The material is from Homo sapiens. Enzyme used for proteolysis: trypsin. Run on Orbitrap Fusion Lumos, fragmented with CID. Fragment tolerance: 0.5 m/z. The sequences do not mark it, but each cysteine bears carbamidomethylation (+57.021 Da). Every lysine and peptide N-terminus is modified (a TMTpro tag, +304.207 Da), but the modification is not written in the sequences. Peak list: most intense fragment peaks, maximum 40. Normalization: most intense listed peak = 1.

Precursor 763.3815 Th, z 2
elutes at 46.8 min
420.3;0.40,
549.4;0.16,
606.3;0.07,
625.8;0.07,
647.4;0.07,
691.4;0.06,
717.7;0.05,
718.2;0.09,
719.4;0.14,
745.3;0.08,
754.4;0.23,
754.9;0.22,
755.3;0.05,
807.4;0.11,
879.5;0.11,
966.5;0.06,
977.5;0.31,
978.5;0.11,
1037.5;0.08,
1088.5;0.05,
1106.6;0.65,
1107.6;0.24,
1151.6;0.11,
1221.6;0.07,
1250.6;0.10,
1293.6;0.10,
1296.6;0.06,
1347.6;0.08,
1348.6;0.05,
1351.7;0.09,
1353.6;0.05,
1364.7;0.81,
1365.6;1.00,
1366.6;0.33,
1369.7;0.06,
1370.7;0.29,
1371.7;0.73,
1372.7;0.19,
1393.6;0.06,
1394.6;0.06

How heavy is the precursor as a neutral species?
(m/z − 1.00728) × 2 = 1524.748 Da.

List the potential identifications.
DEGLCSANVTR [0.99]

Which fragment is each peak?
420.3 [b(1)]; 549.4 [b(2)]; 606.3 [b(3)]; 647.4 [y(6)]; 691.4 [a(4)]; 719.4 [b(4)]; 754.4 [prec-H2O 2+]; 807.4 [y(7)]; 879.5 [b(5)]; 966.5 [b(6)]; 977.5 [y(9)]; 978.5 [y(9) M+1]; 1037.5 [b(7)]; 1088.5 [y(10)-H2O]; 1106.6 [y(10)]; 1107.6 [y(10) M+1]; 1151.6 [b(8)]; 1250.6 [b(9)]; 1351.7 [b(10)]

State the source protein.
Tissue factor pathway inhibitor 2 (TFPI2, P48307), residues 163 to 173.

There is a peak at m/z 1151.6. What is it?
m/z 1151.6, ion b(8), the first 8 residues (DEGLCSAN), charge 1+.